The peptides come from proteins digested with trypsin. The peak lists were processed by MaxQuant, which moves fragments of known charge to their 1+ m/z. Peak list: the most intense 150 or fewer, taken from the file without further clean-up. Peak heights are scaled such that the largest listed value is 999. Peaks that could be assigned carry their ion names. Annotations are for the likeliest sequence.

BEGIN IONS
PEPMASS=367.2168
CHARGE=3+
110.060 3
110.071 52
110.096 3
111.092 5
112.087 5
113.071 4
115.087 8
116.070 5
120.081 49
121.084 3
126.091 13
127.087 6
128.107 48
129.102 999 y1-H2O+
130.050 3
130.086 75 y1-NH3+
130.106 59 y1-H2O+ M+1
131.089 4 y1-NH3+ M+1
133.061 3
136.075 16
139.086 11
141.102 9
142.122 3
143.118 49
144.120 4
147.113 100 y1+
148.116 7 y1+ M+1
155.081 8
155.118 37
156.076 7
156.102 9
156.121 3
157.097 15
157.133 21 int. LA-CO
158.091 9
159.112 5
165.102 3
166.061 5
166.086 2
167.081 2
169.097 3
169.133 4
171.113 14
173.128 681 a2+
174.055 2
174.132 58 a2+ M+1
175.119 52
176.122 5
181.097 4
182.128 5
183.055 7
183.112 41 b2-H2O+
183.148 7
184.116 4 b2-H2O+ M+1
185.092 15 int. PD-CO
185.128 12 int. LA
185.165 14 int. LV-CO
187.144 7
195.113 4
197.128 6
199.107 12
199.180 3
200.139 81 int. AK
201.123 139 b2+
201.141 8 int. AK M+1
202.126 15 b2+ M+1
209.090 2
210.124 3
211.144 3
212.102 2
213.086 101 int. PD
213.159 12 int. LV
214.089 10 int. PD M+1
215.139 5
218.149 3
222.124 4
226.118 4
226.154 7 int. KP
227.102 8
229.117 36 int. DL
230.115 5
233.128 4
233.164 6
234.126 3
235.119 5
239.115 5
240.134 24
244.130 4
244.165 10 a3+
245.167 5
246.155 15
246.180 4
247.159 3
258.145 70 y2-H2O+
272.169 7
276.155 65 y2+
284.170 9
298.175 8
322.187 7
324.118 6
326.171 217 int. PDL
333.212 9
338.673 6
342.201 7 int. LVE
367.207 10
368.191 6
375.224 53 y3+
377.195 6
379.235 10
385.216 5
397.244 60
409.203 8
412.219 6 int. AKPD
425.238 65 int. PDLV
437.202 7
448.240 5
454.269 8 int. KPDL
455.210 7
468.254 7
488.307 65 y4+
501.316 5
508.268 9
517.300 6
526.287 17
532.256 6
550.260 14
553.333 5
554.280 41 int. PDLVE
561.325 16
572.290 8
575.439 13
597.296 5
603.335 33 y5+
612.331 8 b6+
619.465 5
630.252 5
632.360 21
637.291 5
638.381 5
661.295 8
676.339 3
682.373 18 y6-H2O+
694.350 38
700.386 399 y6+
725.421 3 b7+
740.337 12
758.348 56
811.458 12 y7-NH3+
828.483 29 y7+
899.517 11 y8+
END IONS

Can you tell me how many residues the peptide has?
The peptide is 10 residues long.

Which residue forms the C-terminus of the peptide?
Lysine (K)

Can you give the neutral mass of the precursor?
Evaluating 3 × (m/z − 1.00728) gives 1098.629 Da.

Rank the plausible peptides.
SLAKPDLVEK [99%]

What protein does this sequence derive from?
SFRICE_009650 (SFRICE_009650, A0A2H1WV81, Spodoptera frugiperda), residues 582 to 591; the same sequence is also encoded elsewhere (other genes: 1).